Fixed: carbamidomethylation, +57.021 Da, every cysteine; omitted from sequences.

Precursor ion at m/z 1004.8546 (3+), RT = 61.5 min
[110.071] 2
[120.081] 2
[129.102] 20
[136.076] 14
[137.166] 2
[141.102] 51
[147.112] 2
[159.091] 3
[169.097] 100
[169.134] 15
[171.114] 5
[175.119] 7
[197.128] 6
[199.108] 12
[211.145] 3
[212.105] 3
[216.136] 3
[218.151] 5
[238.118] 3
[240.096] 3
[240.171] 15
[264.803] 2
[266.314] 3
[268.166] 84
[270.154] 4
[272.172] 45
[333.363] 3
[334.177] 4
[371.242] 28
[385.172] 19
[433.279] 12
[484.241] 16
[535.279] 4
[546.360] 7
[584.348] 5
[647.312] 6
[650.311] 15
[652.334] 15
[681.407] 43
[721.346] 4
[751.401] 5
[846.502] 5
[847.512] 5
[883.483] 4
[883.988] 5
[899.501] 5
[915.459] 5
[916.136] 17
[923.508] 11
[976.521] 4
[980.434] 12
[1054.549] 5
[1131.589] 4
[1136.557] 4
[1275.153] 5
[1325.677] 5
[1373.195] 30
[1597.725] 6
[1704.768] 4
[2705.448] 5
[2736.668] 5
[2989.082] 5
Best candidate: APVPTGEVYFADSFDRGTLSGWILSKAK
Certainty: 0.90
Lower-ranked matches: none found
Species: Homo sapiens | Measured neutral mass: 3011.542 Da
Assignments: 147.112 y1; 218.151 y2; 433.279 y4; 546.360 y5; 883.483 y16²⁺; 976.521 y18²⁺; 1131.589 y20²⁺; 1373.195 y25²⁺; 169.097 b2; 268.166 b3; 652.334 b7; 751.401 b8; 129.102 y1-H2O; 141.102 a2; 240.171 a3; 169.134 internal-PV-CO; 171.114 internal-PT-CO; 197.128 internal-PV; 199.108 internal-PT; 216.136 internal-SK; 385.172 internal-PTGE; 484.241 internal-PTGEV; 120.081 Imm-F; 136.076 Imm-Y; 159.091 Imm-W; 883.988 y16²⁺+i

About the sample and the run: The sample derives from Homo sapiens. Proteins were cut into peptides with trypsin. Fragment ions were generated by HCD.